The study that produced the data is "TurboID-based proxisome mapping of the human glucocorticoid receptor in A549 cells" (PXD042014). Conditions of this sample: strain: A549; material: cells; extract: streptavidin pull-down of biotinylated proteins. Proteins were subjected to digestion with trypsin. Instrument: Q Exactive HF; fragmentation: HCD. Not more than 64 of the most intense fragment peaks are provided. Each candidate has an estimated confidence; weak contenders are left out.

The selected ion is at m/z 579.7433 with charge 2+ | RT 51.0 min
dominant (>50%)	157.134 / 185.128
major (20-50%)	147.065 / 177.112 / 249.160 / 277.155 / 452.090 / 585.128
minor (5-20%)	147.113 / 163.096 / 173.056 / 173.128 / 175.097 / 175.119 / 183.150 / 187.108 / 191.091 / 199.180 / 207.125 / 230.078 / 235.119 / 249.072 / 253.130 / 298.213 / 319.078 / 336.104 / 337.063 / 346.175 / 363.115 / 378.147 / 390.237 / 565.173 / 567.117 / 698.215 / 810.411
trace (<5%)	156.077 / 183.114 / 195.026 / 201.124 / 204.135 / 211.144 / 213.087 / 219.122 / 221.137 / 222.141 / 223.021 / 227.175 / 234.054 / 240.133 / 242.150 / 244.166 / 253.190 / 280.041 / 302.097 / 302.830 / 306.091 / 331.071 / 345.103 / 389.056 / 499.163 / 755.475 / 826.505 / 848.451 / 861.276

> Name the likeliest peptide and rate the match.
1) ALLYLC[+119.0041]GGDD (90%)

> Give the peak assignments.
157.13: a2+ | 185.13: b2+ | 230.08: internal GGD | 249.07: y2+ | 298.21: b3+ | 306.09: y3+ | 337.06: internal C[+119.0041]GG | 345.10: y4-H2O+ | 363.12: y4+ | 390.24: internal LLY | 452.09: internal C[+119.0041]GGD | 567.12: y5-H2O+ | 585.13: y5+ | 698.22: y6+ | 861.28: y7+

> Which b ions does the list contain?
b2 and b3.

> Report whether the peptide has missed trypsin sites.
None were missed.

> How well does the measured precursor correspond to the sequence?
theoretical_mz=579.7439; error=-1.1 ppm.

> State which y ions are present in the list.
y2, y3, y4, y5, y6 and y7.